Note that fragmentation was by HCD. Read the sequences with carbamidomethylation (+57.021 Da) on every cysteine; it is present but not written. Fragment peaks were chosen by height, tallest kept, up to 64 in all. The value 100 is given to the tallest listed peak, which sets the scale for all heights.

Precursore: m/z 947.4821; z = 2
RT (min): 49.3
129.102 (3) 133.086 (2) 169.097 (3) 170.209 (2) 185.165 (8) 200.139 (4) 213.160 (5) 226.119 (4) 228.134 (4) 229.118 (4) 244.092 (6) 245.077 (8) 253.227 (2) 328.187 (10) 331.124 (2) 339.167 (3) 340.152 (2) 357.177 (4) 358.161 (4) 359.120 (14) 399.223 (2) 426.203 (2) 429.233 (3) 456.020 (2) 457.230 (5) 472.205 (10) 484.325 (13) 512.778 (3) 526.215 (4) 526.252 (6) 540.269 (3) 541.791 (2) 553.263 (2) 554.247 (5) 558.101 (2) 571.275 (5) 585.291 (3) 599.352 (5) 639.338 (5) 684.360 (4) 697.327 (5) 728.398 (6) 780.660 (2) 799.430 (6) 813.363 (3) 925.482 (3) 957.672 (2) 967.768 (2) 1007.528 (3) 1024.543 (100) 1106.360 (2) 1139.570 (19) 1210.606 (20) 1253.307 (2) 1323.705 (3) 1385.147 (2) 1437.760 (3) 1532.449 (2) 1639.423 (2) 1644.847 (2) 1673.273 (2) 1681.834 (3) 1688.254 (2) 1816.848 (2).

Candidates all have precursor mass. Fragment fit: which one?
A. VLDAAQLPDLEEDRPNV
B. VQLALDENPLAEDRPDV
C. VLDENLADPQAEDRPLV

C
Count the b and y ions that match: 4 for A, 1 for B and 16 for C.

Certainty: 99%
Annotation:
| m/z | ion |
|---|---|
| 185.165 | a2 |
| 200.139 | NL-CO internal |
| 213.160 | b2 |
| 226.119 | PQ internal |
| 228.134 | NL internal |
| 229.118 | LD internal |
| 244.092 | EN internal |
| 245.077 | DE internal |
| 328.187 | b3 |
| 339.167 | ENL-H2O internal |
| 340.152 | LDE-H2O internal |
| 357.177 | ENL internal |
| 358.161 | LDE internal |
| 359.120 | DEN internal |
| 429.233 | a4 |
| 457.230 | b4 |
| 472.205 | LDEN internal |
| 484.325 | y4 |
| 512.778 | y9++ |
| 553.263 | b5-H2O |
| 554.247 | b5-NH3 |
| 571.275 | b5 |
| 599.352 | y5 |
| 684.360 | b6 |
| 697.327 | PQAEDR internal |
| 728.398 | y6 |
| 799.430 | y7 |
| 1007.528 | y9-NH3 |
| 1024.543 | y9 |
| 1139.570 | y10 |
| 1210.606 | y11 |
| 1323.705 | y12 |
| 1437.760 | y13 |
| 1681.834 | y15 |